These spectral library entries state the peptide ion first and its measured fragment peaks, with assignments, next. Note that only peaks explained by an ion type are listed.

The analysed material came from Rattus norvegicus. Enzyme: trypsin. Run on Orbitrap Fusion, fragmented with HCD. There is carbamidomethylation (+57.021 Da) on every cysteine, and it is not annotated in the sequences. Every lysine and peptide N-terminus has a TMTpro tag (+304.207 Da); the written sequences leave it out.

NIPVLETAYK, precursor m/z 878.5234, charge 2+
136.076|4 = Imm-Y
305.214|37 = tag ion
310.213|4 = IPV internal
391.263|12 = a(1)
419.257|100 = b(1)
439.255|6 = PVLE internal
451.320|72 = y(1)
504.347|28 = a(2)
532.341|47 = b(2)
614.383|14 = y(2)
685.421|15 = y(3)
728.463|14 = b(4)
786.468|13 = y(4)
841.545|7 = b(5)
915.512|8 = y(5)
970.589|8 = b(6)
1028.595|7 = y(6)
1071.640|4 = b(7)
1127.667|3 = y(7)
1224.716|20 = y(8)
1305.729|3 = b(9)
Assignment confidence: probable, 90%

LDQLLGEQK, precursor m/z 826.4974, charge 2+
305.215|87 = tag ion
357.177|9 = DQL internal
390.304|22 = a(1)
418.299|60 = b(1)
451.320|100 = y(1)
533.326|100 = b(2)
562.352|14 = y(2)-17
579.379|45 = y(2)
661.384|71 = b(3)
708.420|14 = y(3)
746.473|20 = a(4)
765.443|75 = y(4)
774.468|58 = b(4)
817.987|8 = p-17(2+)
859.558|8 = a(5)
878.527|38 = y(5)
887.552|44 = b(5)
944.574|16 = b(6)
991.610|16 = y(6)
1073.618|20 = b(7)
1102.644|13 = y(7)-17
1119.663|11 = y(7)
1201.672|11 = b(8)
1234.695|14 = y(8)
Assignment confidence: confident, 99%

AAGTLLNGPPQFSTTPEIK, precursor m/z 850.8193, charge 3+
120.081|5 = Imm-F
155.082|7 = GP internal
172.072|3 = NG internal
199.108|8 = TP internal
226.119|14 = PQ internal
227.103|12 = PE internal
228.135|3 = LN internal
269.125|4 = NGP internal
305.215|19 = tag ion
323.172|29 = PPQ internal
340.188|3 = PEI internal
348.257|11 = a(1)
373.188|4 = PQF internal
376.252|26 = b(1)
380.194|8 = GPPQ internal
395.754|10 = y(4)(2+)
447.289|12 = b(2)
451.320|82 = y(1)
470.240|8 = PPQF internal
504.311|13 = b(3)
557.273|5 = PPQFS internal
564.404|37 = y(2)
577.363|6 = a(4)
587.348|10 = b(4)-18
605.358|43 = b(4)
690.447|10 = a(5)
693.447|12 = y(3)
700.432|14 = b(5)-18
718.442|65 = b(5)
772.491|3 = y(4)-18
774.935|11 = y(11)(2+)
790.500|100 = y(4)
803.531|4 = a(6)
831.527|41 = b(6)
891.547|15 = y(5)
917.574|6 = a(7)
945.569|32 = b(7)
984.581|16 = b(8)-18
992.595|11 = y(6)
1002.590|50 = b(8)
1079.627|15 = y(7)
1226.695|7 = y(8)
1451.809|3 = y(10)
Assignment confidence: confident, 99%

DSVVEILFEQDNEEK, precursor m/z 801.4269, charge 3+
120.081|14 = Imm-F
201.123|2 = VE-28 internal
215.139|1 = EI-28 internal
229.118|7 = VE internal
230.077|2 = DN internal
233.165|6 = LF-28 internal
240.098|6 = EQ-18 internal
243.134|2 = EI internal
244.093|5 = QD internal
249.123|5 = FE-28 internal
258.109|2 = EQ internal
261.160|4 = LF internal
277.118|8 = FE internal
305.215|9 = tag ion
341.109|3 = DNE-18 internal
355.125|4 = EQD-18 internal
359.120|1 = DNE internal
373.136|2 = EQD internal
390.203|1 = LFE internal
405.177|1 = FEQ internal
420.242|6 = b(1)
451.320|40 = y(1)
489.263|1 = b(2)-18
507.274|8 = b(2)
520.204|1 = FEQD internal
524.766|2 = y(6)-18(2+)
562.352|7 = y(2)-18
578.347|5 = a(3)
580.363|30 = y(2)
588.332|3 = b(3)-18
606.342|42 = b(3)
677.416|3 = a(4)
691.395|6 = y(3)-18
705.411|34 = b(4)
709.406|10 = y(3)
806.421|3 = y(4)-17
806.459|3 = a(5)
823.449|11 = y(4)
834.453|100 = b(5)
919.543|4 = a(6)
920.464|2 = y(5)-18
921.451|3 = y(5)-17
929.528|1 = b(6)-18
938.475|12 = y(5)
947.537|40 = b(6)
1048.522|2 = y(6)-18
1049.508|4 = y(6)-17
1060.621|16 = b(7)
1066.534|4 = y(6)
1177.563|1 = y(7)-18
1178.555|2 = y(7)-17
1195.576|4 = y(7)
1207.692|2 = b(8)
1325.617|1 = y(8)-17
1336.731|1 = b(9)
1342.646|2 = y(8)
Assignment confidence: confident, 99%